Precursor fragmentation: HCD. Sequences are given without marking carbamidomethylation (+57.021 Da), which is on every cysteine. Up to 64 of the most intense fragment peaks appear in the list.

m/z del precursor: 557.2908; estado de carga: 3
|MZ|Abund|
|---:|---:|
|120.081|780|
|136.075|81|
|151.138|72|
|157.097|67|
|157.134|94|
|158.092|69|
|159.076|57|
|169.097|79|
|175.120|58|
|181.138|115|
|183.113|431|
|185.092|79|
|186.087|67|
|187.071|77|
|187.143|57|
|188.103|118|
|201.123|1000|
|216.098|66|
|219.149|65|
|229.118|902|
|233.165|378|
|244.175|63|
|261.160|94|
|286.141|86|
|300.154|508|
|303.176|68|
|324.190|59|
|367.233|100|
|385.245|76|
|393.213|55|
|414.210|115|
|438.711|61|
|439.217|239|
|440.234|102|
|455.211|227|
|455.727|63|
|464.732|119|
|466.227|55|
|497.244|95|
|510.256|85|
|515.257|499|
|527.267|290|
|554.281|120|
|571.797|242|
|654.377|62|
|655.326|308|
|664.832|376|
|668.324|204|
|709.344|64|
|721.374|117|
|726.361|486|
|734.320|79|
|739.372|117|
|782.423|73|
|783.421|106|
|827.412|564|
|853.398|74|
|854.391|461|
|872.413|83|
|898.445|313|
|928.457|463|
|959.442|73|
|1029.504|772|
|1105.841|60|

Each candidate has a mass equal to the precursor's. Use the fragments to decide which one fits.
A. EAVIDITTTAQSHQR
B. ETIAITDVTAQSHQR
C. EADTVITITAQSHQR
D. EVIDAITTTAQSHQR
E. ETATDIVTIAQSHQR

D, EVIDAITTTAQSHQR.

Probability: 0.99
Assignments: 158.09 -> y1-NH3 | 159.08 -> int(DA-CO) | 175.12 -> y1 | 187.07 -> int(DA) | 188.10 -> int(QS-CO) | 201.12 -> a2 | 216.10 -> int(QS) | 229.12 -> b2 | 300.15 -> int(IDA) | 303.18 -> y2 | 324.19 -> b3-H2O | 414.21 -> y7++ | 439.22 -> b4-H2O | 440.23 -> y3 | 455.73 -> y8-H2O++ | 464.73 -> y8++ | 510.26 -> b5-H2O | 515.26 -> y9++ | 527.27 -> y4 | 571.80 -> y10++ | 655.33 -> y5 | 664.83 -> y12++ | 709.34 -> y6-NH3 | 721.37 -> y13++ | 726.36 -> y6 | 739.37 -> b14-H2O++ | 827.41 -> y7 | 928.46 -> y8 | 1029.50 -> y9